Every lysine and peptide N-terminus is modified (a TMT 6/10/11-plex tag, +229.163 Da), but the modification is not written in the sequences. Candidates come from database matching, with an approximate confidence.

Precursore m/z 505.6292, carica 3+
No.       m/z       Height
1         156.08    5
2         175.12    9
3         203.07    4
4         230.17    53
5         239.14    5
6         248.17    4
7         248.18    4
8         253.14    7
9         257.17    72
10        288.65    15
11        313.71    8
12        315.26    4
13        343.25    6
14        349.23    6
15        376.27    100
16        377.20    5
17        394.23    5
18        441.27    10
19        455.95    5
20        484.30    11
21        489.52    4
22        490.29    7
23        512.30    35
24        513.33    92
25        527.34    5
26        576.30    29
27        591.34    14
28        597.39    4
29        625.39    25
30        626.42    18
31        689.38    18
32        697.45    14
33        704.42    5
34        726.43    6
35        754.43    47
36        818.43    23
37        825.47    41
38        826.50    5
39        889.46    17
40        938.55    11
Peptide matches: {"M[Oxidation]QALEALHK": "secure, 99%"}
Modifications: oxidation on M1
Calculated monoisotopic mass: 1513.8692 Da
Intensity explained: 84%
From protein: Dynactin subunit 2 (DCTN2-p50, Q7K2D2)
Protein positions: 310-318
Neutral mass: 1513.866 Da
Order not shown by the fragments: Q2-A3
Fragment assignments:
- 230.17: tag ion
- 257.17: y2++
- 313.71: y3++
- 349.23: y4++
- 376.27: y1
- 377.20: b1
- 441.27: b2-CH4SO
- 484.30: precursor-CH4SO+++
- 512.30: b3-CH4SO
- 513.33: y2
- 576.30: b3
- 625.39: b4-CH4SO
- 626.42: y3
- 689.38: b4
- 697.45: y4
- 754.43: b5-CH4SO
- 818.43: b5
- 825.47: b6-CH4SO
- 826.50: y5
- 889.46: b6
- 938.55: b7-CH4SO

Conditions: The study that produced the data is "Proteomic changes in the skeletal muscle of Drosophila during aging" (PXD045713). This sample is of Drosophila melanogaster origin. Sample details: run type: fraction series; strain: w1118; material: thorax (skeletal muscle), male; mixed conditions: age 1 week and 8 weeks; fraction: 6. The proteins were cleaved with trypsin. Spectra from Orbitrap Fusion, fragmentation method HCD.